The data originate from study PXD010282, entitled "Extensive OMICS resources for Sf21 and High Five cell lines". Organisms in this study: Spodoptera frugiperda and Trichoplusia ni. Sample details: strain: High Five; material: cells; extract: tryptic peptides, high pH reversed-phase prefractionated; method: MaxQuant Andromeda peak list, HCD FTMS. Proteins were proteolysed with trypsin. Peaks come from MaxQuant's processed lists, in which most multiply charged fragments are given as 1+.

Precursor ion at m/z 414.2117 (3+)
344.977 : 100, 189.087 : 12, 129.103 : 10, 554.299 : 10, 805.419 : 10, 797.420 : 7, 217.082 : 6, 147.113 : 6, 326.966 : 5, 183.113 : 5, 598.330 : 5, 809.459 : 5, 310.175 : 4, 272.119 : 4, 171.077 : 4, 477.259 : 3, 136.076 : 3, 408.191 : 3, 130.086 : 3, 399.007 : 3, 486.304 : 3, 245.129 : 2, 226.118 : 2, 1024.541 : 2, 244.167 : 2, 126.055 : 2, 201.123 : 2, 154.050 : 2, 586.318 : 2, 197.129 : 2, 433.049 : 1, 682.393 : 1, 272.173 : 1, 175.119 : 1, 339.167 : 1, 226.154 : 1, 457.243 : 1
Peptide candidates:
1. SEAGVDKPFYK (firm, 99%)
PTMs: none
Precursor error: -0.2 ppm
Explained intensity: 31%
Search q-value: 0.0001
Precursor neutral mass: 1239.613 Da
Residues the ladder does not order: S1-E2, G4-V5
Annotated peaks:
mz,ion
129.103,y1-H2O+
130.086,y1-NH3+
136.076,Imm-Y
147.113,y1+
189.087,a2+
217.082,b2+
310.175,y2+
408.191,internal PFY
457.243,y3+
477.259,y8++
554.299,y4+
682.393,y5+
797.420,y6+
1024.541,y9+